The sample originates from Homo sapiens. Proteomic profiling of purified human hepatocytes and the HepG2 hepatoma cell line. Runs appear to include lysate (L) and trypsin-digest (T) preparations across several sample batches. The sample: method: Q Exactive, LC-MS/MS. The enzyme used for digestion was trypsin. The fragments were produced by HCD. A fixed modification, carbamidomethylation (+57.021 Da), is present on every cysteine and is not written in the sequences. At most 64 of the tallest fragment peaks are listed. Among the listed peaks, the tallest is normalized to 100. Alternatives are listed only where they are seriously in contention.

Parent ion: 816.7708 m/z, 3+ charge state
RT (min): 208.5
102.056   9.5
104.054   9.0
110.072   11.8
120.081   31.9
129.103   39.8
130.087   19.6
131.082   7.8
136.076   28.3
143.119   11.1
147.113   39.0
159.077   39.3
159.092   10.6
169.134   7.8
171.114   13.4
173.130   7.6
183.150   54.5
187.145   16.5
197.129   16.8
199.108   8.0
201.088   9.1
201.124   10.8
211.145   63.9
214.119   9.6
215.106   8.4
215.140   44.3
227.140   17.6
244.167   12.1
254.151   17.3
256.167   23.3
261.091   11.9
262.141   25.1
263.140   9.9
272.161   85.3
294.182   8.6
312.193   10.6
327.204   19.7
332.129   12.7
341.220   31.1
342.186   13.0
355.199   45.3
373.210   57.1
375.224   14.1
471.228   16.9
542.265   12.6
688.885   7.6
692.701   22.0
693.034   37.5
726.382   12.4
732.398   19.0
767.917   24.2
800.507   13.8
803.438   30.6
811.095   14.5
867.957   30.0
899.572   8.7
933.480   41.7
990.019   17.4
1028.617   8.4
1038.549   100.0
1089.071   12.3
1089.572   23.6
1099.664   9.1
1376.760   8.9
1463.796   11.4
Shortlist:
#1 TGLTPLMEAASGGYAEVGRVLLDK, 99%
Chemical formula: C107H178N28O35S
Precursor error: +7.2 ppm
Cleavages seen: 16 of 23
Precursor neutral mass: 2447.291 Da
Order not shown by the fragments: T1-G2, G12-A15, G18-L21
Identified fragments:
102.056,immonium E
104.054,immonium M
129.103,y1-H2O
130.087,y1-NH3
131.082,a2
136.076,immonium Y
143.119,int. GL-CO
147.113,y1
159.077,b2
171.114,int. GL
183.150,int. PL-CO
187.145,int. LT-CO
197.129,int. LT-H2O
199.108,int. TP
201.088,int. EA
211.145,int. PL
215.140,int. LT
244.167,a3
254.151,b3-H2O
261.091,int. ME
262.141,y2
272.161,b3
294.182,int. LTP-H2O
312.193,int. LTP
332.129,int. MEA
342.186,int. PLM
355.199,b4-H2O
373.210,b4
375.224,y3
471.228,int. PLME
542.265,int. PLMEA
688.885,y13++
726.382,y21+++
732.398,y14++
767.917,y15++
800.507,y7
803.438,y16++
811.095,p-NH3+++
867.957,y17++
899.572,y8
933.480,y18++
990.019,y19++
1028.617,y9
1038.549,y20++
1089.071,y21++
1089.572,y21++ isotope
1376.760,y13
1463.796,y14